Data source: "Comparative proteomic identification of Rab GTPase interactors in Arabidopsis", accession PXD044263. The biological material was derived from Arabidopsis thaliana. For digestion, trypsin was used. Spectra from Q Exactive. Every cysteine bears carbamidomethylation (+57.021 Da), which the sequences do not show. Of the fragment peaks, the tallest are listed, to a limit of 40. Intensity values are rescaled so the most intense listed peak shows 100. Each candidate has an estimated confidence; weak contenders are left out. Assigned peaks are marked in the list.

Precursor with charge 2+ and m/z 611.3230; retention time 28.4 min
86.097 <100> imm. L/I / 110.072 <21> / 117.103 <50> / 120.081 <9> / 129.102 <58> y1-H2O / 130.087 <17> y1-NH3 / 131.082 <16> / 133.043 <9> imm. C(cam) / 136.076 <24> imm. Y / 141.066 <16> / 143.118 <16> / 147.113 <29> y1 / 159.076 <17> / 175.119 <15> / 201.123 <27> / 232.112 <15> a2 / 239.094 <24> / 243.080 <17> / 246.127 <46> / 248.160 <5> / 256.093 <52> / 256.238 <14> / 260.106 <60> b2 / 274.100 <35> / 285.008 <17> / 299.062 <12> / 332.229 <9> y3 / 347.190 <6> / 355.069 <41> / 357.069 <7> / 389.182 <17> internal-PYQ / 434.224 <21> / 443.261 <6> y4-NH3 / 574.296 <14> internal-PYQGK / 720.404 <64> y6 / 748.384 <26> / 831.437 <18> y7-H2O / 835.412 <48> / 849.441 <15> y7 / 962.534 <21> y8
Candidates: {"VCIEPYQGKK": 0.90}
Molecular formula: C54H88N14O16S
Monoisotopic mass: 1220.6223 Da
Mass error: +7.4 ppm
Share of listed intensity explained: 46%
Cleavages seen: 5 of 9
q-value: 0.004
Order taken from the database: V1-C2, P5-Q7, G8-K9